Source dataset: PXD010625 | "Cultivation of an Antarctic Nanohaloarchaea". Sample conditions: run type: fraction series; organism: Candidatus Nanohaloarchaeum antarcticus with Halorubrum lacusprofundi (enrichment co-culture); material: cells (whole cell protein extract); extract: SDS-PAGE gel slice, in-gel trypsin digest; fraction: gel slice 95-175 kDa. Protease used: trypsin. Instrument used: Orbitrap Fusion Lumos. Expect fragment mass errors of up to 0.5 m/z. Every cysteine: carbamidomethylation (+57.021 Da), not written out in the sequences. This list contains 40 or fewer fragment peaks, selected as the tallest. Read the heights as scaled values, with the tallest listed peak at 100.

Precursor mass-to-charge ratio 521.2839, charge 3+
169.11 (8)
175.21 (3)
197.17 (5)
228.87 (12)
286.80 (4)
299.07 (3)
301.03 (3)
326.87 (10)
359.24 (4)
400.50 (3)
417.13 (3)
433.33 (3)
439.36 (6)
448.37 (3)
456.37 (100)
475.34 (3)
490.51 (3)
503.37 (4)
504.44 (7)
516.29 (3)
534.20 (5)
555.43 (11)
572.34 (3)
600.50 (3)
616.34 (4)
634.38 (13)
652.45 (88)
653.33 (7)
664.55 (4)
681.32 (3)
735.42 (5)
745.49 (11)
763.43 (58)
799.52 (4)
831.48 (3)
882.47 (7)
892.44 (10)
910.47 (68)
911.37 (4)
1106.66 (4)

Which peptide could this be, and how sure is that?
KTFAADEFPVPAIR
Reliability: firm

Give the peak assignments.
y1 = 175.21, y4(2+) = 228.87, y6(2+) = 326.87, y7(2+) = 400.50, y4-NH3 = 439.36, b4 = 448.37, y4 = 456.37, b9(2+) = 504.44, y5 = 555.43, b6-H2O = 616.34, b6 = 634.38, y6 = 652.45, y6+i = 653.33, b7-H2O = 745.49, b7 = 763.43, y7 = 799.52, b8-H2O = 892.44, b8 = 910.47, b8+i = 911.37, b10 = 1106.66